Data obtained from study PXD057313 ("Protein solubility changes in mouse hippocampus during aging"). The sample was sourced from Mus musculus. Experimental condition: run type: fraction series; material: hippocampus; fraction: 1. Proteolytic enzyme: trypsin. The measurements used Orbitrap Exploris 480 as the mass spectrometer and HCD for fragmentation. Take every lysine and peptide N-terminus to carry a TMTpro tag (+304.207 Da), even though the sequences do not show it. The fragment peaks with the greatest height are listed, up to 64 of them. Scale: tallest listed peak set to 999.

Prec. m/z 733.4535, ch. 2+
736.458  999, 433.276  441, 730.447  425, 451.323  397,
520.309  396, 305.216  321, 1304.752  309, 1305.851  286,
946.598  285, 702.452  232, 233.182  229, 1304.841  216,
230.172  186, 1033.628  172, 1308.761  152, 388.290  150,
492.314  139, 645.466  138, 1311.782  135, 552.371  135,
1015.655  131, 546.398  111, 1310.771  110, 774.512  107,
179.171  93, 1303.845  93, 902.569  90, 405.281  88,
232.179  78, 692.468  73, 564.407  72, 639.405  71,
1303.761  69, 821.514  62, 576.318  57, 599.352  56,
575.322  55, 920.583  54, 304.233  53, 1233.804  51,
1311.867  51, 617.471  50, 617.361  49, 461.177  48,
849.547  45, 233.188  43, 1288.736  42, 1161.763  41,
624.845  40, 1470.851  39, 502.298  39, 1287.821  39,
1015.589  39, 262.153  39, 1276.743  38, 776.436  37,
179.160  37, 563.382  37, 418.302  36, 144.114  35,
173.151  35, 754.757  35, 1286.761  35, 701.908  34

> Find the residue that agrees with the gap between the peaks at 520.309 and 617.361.
Between the peaks lies a gap of 97.052, matching proline (P), for which the residue mass is 97.053.

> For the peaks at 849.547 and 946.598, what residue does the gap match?
The two peaks differ by 97.051; this matches proline (P), residue mass 97.053.

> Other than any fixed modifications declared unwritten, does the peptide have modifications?
No modifications to list.

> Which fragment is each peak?
whole tag	305.22
a1	405.28
b1	433.28
y1	451.32
a2	492.31
b2-H2O	502.30
b2	520.31
y2	552.37
b3-H2O	599.35
b3	617.36
y3	639.41
a4	702.45
b4	730.45
y4	736.46
y5	849.55
y6	946.60
b7	1015.59
y7	1033.63

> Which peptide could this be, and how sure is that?
QSPLPSTK
Estimated confidence: secure

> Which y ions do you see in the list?
y1, y2, y3, y4, y5, y6 and y7.

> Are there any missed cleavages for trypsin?
Count: 0.